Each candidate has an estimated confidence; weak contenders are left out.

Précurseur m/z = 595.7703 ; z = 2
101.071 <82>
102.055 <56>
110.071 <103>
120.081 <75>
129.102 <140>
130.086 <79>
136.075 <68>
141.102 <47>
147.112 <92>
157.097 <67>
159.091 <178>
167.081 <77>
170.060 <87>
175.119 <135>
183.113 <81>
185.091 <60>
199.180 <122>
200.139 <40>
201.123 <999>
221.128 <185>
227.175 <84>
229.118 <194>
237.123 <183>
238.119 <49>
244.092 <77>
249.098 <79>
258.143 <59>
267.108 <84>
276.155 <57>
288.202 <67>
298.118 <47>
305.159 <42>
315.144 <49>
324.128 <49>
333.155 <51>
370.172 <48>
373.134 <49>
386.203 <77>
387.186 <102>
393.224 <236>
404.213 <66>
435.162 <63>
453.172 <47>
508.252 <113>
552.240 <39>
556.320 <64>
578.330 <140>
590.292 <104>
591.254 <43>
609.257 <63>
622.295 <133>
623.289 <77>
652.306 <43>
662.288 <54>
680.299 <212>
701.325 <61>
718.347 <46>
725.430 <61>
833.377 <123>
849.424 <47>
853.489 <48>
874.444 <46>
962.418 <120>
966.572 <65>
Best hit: DLEDQWQEK
Chance of being right: 0.99
Molecular formula: C51H75N13O20
Cleavages seen: 7 of 8
Source protein: LD23155p (Rbpn-5, Q9W2M0)
Protein positions: 303-311
Organism: Drosophila melanogaster
Ion assignments:
- imm(Q), 101.07
- imm(E), 102.06
- y1-H2O, 129.10
- y1-NH3, 130.09
- y1, 147.11
- imm(W), 159.09
- a2, 201.12
- b2, 229.12
- y2-H2O, 258.14
- y2, 276.16
- internal-EDQ, 373.13
- y3-H2O, 386.20
- y3-NH3, 387.19
- y3, 404.21
- y4, 590.29
- y5-NH3, 701.33
- y5, 718.35
- y6, 833.38
- y7, 962.42

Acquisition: This one is from Drosophila melanogaster. Proteins were digested with trypsin. Fragmentation by HCD; spectra measured on Q Exactive.